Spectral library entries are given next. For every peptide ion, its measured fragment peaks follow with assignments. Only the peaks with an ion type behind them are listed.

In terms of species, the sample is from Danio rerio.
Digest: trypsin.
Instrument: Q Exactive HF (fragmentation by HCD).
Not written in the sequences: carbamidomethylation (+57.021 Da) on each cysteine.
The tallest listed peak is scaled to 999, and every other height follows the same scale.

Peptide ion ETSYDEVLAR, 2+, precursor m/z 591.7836
(246.156,177) y2
(300.116,208) b3-18
(359.238,354) y3
(458.305,285) y4
(587.353,451) y5
(702.378,999) y6
(865.436,357) y7
(952.471,589) y8
ID confidence: 99%

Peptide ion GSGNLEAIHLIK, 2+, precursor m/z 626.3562
(147.113,687) y1
(373.282,405) y3
(412.176,428) b5-17
(510.338,637) y4
(617.842,417) precursor-17^2+
(623.415,436) y5
(694.461,838) y6
(823.496,999) y7
(992.518,499) b10
ID confidence: 99%

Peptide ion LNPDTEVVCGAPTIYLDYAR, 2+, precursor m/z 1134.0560
(175.119,71) y1
(213.085,65) PD internal
(228.133,103) b2
(314.132,97) PDT internal
(409.221,172) y3
(443.179,304) PDTE internal
(524.239,163) y4
(542.246,316) PDTEV internal
(637.329,100) y5
(641.311,188) PDTEVV internal
(653.276,72) b6-17
(752.335,75) b7-17
(769.367,217) b7
(800.390,282) y6
(868.431,84) b8
(1011.456,82) b9-17
(1020.487,255) y18^2+
(1111.577,975) y9
(1156.524,106) b11
(1182.608,200) y10
(1239.643,560) y11
(1399.664,999) y12
(1498.733,781) y13
(1597.805,308) y14
(1726.857,117) y15
ID confidence: 99%

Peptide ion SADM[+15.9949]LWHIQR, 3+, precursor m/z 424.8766
(159.076,453) b2
(175.119,281) y1
(277.163,239) y4^2+
(303.176,220) y2
(370.203,180) y5^2+
(376.154,223) DM[+15.9949]L internal
(416.261,488) y3
(525.775,297) y8-64^2+
(553.319,999) y4
(557.774,369) y8^2+
(739.401,585) y5
(852.483,198) y6
ID confidence: 99%